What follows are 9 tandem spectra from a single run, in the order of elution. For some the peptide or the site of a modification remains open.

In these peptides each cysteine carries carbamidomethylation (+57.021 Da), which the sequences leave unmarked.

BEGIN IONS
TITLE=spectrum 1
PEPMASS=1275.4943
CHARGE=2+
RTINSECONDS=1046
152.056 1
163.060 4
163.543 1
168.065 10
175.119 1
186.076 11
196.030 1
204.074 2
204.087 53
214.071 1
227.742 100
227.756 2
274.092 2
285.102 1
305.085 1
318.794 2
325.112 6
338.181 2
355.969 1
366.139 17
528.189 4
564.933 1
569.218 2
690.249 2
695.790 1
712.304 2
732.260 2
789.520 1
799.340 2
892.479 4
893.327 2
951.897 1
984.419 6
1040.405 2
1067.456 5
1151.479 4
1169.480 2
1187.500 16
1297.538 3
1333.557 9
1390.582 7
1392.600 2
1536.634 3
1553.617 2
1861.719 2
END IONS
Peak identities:
- y1 +R, 175.119
- y2 +Y, 338.181
- y5 +NME, 712.304
- y6 +S, 799.340
- oxonium HexNAc-2H2O, 168.065
- oxonium HexNAc-H2O, 186.076
- oxonium HexNAc, 204.087
- oxonium HexHexNAc, 366.139
- oxonium Hex2HexNAc, 528.189
- Y2++, 695.790
- Y0, 984.419
- Y1, 1187.500
- Y1+Fuc, 1333.557
- Y2, 1390.582
- Y2+Fuc, 1536.634
Sequences that fit: {"N[Glycan:HexNAc3Hex5Fuc1]ASNMEYR": "90%"}

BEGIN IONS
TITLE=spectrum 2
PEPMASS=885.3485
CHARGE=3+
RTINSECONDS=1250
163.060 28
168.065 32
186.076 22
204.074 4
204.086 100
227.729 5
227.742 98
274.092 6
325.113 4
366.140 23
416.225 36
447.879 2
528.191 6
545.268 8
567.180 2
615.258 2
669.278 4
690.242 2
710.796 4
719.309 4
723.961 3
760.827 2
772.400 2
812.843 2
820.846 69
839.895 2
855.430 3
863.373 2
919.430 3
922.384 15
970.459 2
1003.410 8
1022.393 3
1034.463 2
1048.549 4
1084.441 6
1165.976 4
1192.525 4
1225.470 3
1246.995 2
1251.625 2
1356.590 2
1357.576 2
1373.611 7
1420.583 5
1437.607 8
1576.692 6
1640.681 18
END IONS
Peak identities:
- y4, 416.225
- y5 +E, 545.268
- y7 +NL, 772.400
- y8 +M[Oxidation], 919.430
- y9 +D, 1034.463
- y11 +GT, 1192.525
- b9, 1022.393
- y8-CH4SO, 855.430
- y9-CH4SO, 970.459
- oxonium HexNAc-2H2O, 168.065
- oxonium HexNAc-H2O, 186.076
- oxonium HexNAc, 204.086
- oxonium HexHexNAc, 366.140
- oxonium Hex2HexNAc, 528.191
- Y2+++, 615.258
- Y3+++, 669.278
- Y0++, 719.309
- Y1++, 820.846
- Y2++, 922.384
- Y3++, 1003.410
- Y4++, 1084.441
- Y0, 1437.607
- Y1, 1640.681
Sequences that fit: {"MN[Glycan:HexNAc2Hex5]GTDM[Oxidation]NLEPGSR": "90%"}

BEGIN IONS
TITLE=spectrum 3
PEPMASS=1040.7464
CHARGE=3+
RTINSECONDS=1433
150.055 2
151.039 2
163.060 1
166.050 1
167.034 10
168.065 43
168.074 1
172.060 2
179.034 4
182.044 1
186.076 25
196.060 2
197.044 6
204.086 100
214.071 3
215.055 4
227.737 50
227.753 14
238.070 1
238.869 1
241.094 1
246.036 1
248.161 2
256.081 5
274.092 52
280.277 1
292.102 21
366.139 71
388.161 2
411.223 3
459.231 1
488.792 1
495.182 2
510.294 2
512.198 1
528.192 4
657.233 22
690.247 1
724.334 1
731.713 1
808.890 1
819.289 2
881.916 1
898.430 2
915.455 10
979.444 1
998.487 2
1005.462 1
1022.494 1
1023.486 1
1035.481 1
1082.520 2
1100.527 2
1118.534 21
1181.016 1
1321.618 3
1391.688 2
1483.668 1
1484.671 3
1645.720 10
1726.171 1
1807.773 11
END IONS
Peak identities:
- y2 +TK, 248.161
- y3 +Y, 411.223
- y4 +V, 510.294
- b3-H2O, 241.094
- b4-H2O, 388.161
- oxonium HexNAc-2H2O, 168.065
- oxonium HexNAc-H2O, 186.076
- oxonium HexNAc, 204.086
- oxonium NeuAc-H2O, 274.092
- oxonium NeuAc, 292.102
- oxonium HexHexNAc, 366.139
- oxonium Hex2HexNAc, 528.192
- oxonium HexHexNAcNeuAc, 657.233
- Y0, 915.455
- Y1, 1118.534
- Y2, 1321.618
- Y3, 1483.668
- Y4, 1645.720
- Y5, 1807.773
Sequences that fit: {"NGSFVYTK with an N-glycan of about 2205 Da, composition not settled": "90%"}

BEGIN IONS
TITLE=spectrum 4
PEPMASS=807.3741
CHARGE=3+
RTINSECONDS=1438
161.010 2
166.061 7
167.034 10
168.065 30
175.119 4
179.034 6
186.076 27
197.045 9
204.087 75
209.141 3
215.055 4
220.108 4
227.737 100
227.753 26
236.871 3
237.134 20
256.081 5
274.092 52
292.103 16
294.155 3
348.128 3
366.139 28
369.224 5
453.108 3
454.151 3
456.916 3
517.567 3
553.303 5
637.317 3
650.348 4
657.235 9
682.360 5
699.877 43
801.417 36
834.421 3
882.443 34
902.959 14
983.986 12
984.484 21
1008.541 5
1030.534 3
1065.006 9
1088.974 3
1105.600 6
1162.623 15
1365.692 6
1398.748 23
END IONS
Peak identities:
- y1 +R, 175.119
- y3 +PP, 369.224
- y9, 1008.541
- y10 +P, 1105.600
- y10++, 553.303
- y11 +G, 1162.623
- y12++ +H, 650.348
- b2 +VH, 237.134
- b3 +G, 294.155
- b10, 1030.534
- a2, 209.141
- oxonium HexNAc-2H2O, 168.065
- oxonium HexNAc-H2O, 186.076
- oxonium HexNAc, 204.087
- oxonium NeuAc-H2O, 274.092
- oxonium NeuAc, 292.103
- oxonium HexHexNAc, 366.139
- oxonium HexHexNAcNeuAc, 657.235
- Y0++, 699.877
- Y1++, 801.417
- Y0, 1398.748
Sequences that fit: {"VHGPPAET[Glycan:O-HexNAc2Hex2NeuAc1]LQPPR": "90%"}

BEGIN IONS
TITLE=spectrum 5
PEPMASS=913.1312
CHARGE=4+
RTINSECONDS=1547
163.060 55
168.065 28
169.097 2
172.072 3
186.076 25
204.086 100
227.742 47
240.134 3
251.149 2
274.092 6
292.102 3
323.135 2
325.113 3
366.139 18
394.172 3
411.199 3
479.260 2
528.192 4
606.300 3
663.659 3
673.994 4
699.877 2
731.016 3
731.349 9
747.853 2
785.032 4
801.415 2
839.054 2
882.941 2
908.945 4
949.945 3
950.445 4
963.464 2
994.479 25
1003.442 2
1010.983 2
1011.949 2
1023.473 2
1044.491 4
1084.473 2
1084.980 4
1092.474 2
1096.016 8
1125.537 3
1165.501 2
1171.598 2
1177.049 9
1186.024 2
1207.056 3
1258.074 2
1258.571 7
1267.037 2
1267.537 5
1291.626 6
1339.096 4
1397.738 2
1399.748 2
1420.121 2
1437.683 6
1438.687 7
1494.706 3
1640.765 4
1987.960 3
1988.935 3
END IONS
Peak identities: nothing assigned
Sequences that fit: unidentified

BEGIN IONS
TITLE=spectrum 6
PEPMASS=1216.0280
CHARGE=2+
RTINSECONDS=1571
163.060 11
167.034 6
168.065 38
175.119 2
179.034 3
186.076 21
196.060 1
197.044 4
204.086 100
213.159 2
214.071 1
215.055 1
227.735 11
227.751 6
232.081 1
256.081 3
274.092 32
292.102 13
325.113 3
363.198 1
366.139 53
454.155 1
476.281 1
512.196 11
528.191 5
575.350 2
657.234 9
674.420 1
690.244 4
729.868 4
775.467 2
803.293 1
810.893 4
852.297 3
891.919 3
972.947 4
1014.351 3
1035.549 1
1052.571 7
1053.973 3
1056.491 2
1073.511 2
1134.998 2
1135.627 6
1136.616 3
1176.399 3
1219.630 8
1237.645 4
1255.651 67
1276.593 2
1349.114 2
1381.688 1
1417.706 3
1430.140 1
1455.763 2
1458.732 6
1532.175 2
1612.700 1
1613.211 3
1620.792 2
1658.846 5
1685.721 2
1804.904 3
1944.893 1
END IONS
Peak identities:
- y1 +R, 175.119
- y3 +ST, 363.198
- y4 +L, 476.281
- y5 +V, 575.350
- y6 +V, 674.420
- y7 +T, 775.467
- oxonium HexNAc-2H2O, 168.065
- oxonium HexNAc-H2O, 186.076
- oxonium HexNAc, 204.086
- oxonium HexHexNAc, 366.139
- oxonium Hex2HexNAc, 528.191
- Y2++, 729.868
- Y3++, 810.893
- Y4++, 891.919
- Y5++, 972.947
- Y0, 1052.571
- Y1, 1255.651
- Y2, 1458.732
- Y3, 1620.792
- Y5, 1944.893
- int. VL, 213.159
Sequences that fit: {"NYTVVLSTR carrying about 1378 Da of N-glycan of unsettled composition": "90%"}

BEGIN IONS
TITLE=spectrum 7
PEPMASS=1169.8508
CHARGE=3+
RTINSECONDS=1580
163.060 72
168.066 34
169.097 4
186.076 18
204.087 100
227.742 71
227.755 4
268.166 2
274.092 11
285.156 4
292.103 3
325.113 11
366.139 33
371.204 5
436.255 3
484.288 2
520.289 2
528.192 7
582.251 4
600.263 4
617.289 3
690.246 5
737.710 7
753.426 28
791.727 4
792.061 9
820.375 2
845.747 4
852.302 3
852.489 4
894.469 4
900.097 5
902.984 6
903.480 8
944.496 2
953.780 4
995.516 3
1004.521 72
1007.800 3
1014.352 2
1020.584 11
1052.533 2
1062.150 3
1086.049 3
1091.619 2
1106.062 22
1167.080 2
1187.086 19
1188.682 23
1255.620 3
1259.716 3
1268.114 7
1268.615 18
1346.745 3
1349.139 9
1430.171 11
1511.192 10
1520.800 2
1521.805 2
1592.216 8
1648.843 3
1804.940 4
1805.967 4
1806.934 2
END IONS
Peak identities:
- y3 +HSK, 371.204
- y4 +L, 484.288
- y7 +PTA, 753.426
- y8 +V, 852.489
- y10 +PA, 1020.584
- y11 +A, 1091.619
- y12 +P, 1188.682
- y13 +A, 1259.716
- y14 +S, 1346.745
- y16 +SS, 1520.800
- b3 +GNL, 285.156
- b7, 617.289
- b12, 1052.533
- b7-NH3, 600.263
- oxonium HexNAc-2H2O, 168.066
- oxonium HexNAc-H2O, 186.076
- oxonium HexNAc, 204.087
- oxonium HexHexNAc, 366.139
- oxonium Hex2HexNAc, 528.192
- Y2+++, 737.710
- Y3+++, 791.727
- Y4+++, 845.747
- Y0++, 902.984
- Y1++, 1004.521
- Y2++, 1106.062
- Y3++, 1187.086
- Y4++, 1268.114
- Y5++, 1349.139
- Y0, 1804.940
- int. AP, 169.097
- int. PAV, 268.166
- int. PAPAV, 436.255
- int. PTALH, 520.289
- Y3+++ M+1, 792.061
- Y0++ M+1, 903.480
- Y4++ M+1, 1268.615
- y16 M+1, 1521.805
Sequences that fit: {"GNLSSSAPAPAVPTALHSK plus an N-glycan near 1703 Da; its composition is open": "90%"}

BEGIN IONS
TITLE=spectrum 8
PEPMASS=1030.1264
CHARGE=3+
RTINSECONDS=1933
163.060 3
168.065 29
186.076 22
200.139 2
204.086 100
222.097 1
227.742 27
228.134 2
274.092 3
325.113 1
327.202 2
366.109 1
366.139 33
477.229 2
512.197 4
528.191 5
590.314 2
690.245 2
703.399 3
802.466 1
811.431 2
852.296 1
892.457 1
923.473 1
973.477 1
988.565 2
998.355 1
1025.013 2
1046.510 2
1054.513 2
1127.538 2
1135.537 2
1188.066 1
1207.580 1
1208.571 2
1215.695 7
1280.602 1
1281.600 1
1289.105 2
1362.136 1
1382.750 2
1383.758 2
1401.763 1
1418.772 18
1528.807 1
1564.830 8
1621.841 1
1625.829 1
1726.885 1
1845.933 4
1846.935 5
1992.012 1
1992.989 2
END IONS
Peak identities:
- y5, 477.229
- y6 +L, 590.314
- y7 +I, 703.399
- y8 +V, 802.466
- y10 +SV, 988.565
- b2 +NL, 228.134
- a2, 200.139
- oxonium HexNAc-2H2O, 168.065
- oxonium HexNAc-H2O, 186.076
- oxonium HexNAc, 204.086
- oxonium NeuAc-H2O, 274.092
- oxonium HexHexNAc, 366.139
- oxonium Hex2HexNAc, 528.191
- Y2++, 811.431
- Y3++, 892.457
- Y4++, 973.477
- Y5++, 1054.513
- Y0, 1215.695
- Y1, 1418.772
- Y2, 1621.841
Sequences that fit: {"NLSVVILGASDK with an N-glycan of about 1873 Da, composition not settled": "90%"}

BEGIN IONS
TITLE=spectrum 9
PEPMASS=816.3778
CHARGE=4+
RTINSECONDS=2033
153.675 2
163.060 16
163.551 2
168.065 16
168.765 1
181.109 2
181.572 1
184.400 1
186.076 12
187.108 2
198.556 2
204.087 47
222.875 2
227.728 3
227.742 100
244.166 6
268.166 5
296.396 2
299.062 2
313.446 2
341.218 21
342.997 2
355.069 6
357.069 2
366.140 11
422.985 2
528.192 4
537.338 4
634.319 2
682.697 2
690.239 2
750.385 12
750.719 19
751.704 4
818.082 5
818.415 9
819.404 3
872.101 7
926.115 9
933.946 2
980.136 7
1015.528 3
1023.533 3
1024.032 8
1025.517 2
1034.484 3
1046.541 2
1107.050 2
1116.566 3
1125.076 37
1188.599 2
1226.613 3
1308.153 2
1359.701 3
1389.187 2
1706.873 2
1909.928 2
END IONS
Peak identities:
- y2 +PK, 244.166
- y3 +P, 341.218
- y5 +PV, 537.338
- y9, 1046.541
- y12 +LAE, 1359.701
- b2 +VS, 187.108
- b3-H2O, 268.166
- oxonium HexNAc-2H2O, 168.065
- oxonium HexNAc-H2O, 186.076
- oxonium HexNAc, 204.087
- oxonium HexHexNAc, 366.140
- oxonium Hex2HexNAc, 528.192
- Y0+++, 682.697
- Y1+++, 750.385
- Y2+++, 818.082
- Y3+++, 872.101
- Y4+++, 926.115
- Y5+++, 980.136
- Y0++, 1023.533
- Y1++, 1125.076
- Y2++, 1226.613
- Y1+++ M+1, 750.719
- Y2+++ M+1, 818.415
- Y0++ M+1, 1024.032
Sequences that fit: {"VSVVN[Glycan:HexNAc2Hex5]STLAEAHWDPVPPK": "90%"}

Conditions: The proteins had been digested by trypsin. Fragmentation technique: HCD.